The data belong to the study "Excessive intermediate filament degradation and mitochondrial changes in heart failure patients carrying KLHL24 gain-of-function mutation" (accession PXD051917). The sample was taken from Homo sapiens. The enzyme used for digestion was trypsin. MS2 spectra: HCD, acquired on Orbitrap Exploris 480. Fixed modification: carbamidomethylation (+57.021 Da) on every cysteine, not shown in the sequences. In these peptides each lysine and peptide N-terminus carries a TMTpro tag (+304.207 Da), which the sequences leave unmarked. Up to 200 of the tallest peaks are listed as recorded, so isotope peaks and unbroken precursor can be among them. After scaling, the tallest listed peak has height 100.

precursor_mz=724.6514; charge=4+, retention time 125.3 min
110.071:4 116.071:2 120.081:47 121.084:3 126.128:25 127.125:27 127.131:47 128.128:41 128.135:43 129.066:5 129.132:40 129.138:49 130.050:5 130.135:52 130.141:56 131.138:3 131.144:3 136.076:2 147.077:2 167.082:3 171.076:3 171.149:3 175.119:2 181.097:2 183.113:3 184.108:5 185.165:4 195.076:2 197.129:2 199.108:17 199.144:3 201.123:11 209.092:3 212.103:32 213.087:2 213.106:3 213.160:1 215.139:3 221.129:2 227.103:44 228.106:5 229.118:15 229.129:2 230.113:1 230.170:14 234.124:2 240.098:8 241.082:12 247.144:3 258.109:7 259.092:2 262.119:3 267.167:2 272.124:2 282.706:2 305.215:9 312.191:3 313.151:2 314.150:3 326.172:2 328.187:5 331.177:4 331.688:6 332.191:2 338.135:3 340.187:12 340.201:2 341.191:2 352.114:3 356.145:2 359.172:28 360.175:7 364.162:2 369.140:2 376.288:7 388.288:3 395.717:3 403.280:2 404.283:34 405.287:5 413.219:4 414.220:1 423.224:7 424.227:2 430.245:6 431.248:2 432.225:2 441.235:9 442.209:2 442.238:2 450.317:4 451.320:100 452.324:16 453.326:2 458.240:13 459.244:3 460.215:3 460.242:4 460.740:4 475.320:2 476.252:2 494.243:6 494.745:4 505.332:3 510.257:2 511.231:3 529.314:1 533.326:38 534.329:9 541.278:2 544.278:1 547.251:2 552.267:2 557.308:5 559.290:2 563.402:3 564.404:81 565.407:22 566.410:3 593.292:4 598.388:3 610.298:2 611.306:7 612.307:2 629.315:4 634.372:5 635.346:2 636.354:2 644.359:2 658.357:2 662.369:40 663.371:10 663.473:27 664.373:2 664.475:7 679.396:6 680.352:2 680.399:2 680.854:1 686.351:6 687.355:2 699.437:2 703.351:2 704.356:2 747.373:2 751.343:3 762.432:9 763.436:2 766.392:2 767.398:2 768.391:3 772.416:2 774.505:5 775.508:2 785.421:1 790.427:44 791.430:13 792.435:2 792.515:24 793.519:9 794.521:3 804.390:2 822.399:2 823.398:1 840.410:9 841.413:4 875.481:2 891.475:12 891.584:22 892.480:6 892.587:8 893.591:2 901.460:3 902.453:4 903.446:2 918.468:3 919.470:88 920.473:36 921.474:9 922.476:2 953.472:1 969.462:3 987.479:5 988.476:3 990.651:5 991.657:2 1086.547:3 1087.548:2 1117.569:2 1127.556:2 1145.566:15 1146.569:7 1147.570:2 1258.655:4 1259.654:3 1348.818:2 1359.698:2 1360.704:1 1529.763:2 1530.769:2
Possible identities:
  VEEQEPELTSTPNFVVEVIK (prob. 0.99)
Modifications: only the fixed ones; Chemical formula: C118[13C]14H213N25[15N]4O42; Error: -0.3 ppm; Explained intensity: 85%; Bond coverage: 15 of 19; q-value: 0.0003; Protein match: Complement component 1 Q subcomponent-binding protein, mitochondrial (C1QBP, Q07021); Taxon: Homo sapiens; Neutral mass: 2894.576 Da; Order not fixed by the main ion series: P6-E7, S10-T11, P12-F14
Explained peaks:
m/z 120.081: imm(F)
m/z 121.084: imm(F) isotope
m/z 126.128: tag reporter
m/z 127.125: tag reporter
m/z 127.131: tag reporter
m/z 128.128: tag reporter
m/z 128.135: tag reporter
m/z 129.132: tag reporter
m/z 129.138: tag reporter
m/z 130.135: tag reporter
m/z 130.141: tag reporter
m/z 131.138: tag reporter
m/z 131.144: tag reporter
m/z 171.149: internal VV-CO
m/z 181.097: internal TP-H2O
m/z 184.108: internal PN-CO
m/z 185.165: internal VI-CO
m/z 197.129: internal LT-H2O
m/z 199.108: internal TP
m/z 199.144: internal VV
m/z 201.123: internal VE-CO
m/z 209.092: internal EP-H2O
m/z 212.103: internal PN
m/z 213.106: internal PN isotope
m/z 213.160: internal VI
m/z 215.139: internal LT
m/z 227.103: internal EP
m/z 228.106: internal EP isotope
m/z 229.118: internal VE
m/z 230.113: internal EQ-CO
m/z 234.124: internal NF-CO
m/z 240.098: internal EQ-H2O
m/z 241.082: internal EE-H2O
m/z 247.144: internal FV
m/z 258.109: internal EQ
m/z 259.092: internal EE
m/z 262.119: internal NF
m/z 282.706: y2++
m/z 305.215: cleaved tag
m/z 313.151: internal TPN
m/z 328.187: internal VVE
m/z 338.135: internal EPE-H2O
m/z 340.187: internal PEL
m/z 341.191: internal PEL isotope
m/z 356.145: internal EPE
m/z 359.172: internal PNF
m/z 360.175: internal PNF isotope
m/z 376.288: a1+
m/z 404.283: b1+
m/z 405.287: b1+ isotope
m/z 441.235: internal PELT
m/z 442.238: internal PELT isotope
m/z 451.320: y1+
m/z 452.324: y1+ isotope
m/z 453.326: y1+ 2nd isotope
m/z 458.240: internal PNFV
m/z 459.244: internal PNFV isotope
m/z 505.332: a2+
m/z 533.326: b2+
m/z 534.329: b2+ isotope
m/z 557.308: internal PNFVV
m/z 564.404: y2+
m/z 565.407: y2+ isotope
m/z 566.410: y2+ 2nd isotope
m/z 629.315: internal PELTST
m/z 634.372: a3+
m/z 644.359: b3-H2O+
m/z 662.369: b3+
m/z 663.371: b3+ isotope
m/z 663.473: y3+
m/z 664.373: b3+ 2nd isotope
m/z 664.475: y3+ isotope
m/z 686.351: internal PNFVVE
m/z 687.355: internal PNFVVE isotope
m/z 762.432: a4+
m/z 763.436: a4+ isotope
m/z 772.416: b4-H2O+
m/z 774.505: y4-H2O+
m/z 775.508: y4-H2O+ isotope
m/z 790.427: b4+
m/z 791.430: b4+ isotope
m/z 792.435: b4+ 2nd isotope
m/z 792.515: y4+
m/z 793.519: y4+ isotope
m/z 794.521: y4+ 2nd isotope
m/z 891.475: a5+
m/z 891.584: y5+
m/z 892.480: a5+ isotope
m/z 892.587: y5+ isotope
m/z 893.591: y5+ 2nd isotope
m/z 901.460: b5-H2O+
m/z 919.470: b5+
m/z 920.473: b5+ isotope
m/z 921.474: b5+ 2nd isotope
m/z 922.476: b5+ 3rd isotope
m/z 990.651: y6+
m/z 991.657: y6+ isotope
m/z 1117.569: a7+
m/z 1127.556: b7-H2O+
m/z 1145.566: b7+
m/z 1146.569: b7+ isotope
m/z 1147.570: b7+ 2nd isotope
m/z 1258.655: b8+
m/z 1259.654: b8+ isotope
m/z 1348.818: y9+
m/z 1359.698: b9+
m/z 1360.704: b9+ isotope
m/z 1529.763: b11-H2O+
m/z 1530.769: b11-H2O+ isotope